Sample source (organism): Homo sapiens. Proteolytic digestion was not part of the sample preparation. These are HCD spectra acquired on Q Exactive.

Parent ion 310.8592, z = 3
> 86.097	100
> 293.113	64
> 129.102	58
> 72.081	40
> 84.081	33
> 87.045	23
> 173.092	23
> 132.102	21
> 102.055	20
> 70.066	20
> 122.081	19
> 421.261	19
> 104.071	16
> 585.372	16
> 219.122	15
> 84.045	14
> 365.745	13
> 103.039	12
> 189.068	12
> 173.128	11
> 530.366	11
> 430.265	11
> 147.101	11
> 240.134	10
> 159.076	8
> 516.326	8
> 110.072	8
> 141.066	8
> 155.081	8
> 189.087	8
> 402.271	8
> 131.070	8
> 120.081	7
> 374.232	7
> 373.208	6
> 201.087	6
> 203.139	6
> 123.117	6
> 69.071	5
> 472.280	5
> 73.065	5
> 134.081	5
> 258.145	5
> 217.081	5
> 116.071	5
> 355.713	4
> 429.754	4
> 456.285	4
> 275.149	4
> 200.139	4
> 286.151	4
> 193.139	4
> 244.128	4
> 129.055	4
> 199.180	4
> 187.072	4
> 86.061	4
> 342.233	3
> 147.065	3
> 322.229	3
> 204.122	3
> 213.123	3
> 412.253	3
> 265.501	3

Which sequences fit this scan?
AESLKAKAL
Match confidence: 99%

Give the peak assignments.
- imm(L/I), 86.097
- imm(K-NH3), 84.081
- a2, 173.092
- y1, 132.102
- imm(E), 102.055
- y8-H2O^2+, 421.261
- imm(E-H2O), 84.045
- y7^2+, 365.745
- y5, 530.366
- y8^2+, 430.265
- y4, 402.271
- b2, 201.087
- y2, 203.139
- b7-H2O^2+, 355.713
- y6^2+, 322.229

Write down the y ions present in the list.
y1, y2, y4, y5, y6, y7 and y8.

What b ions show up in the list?
b2.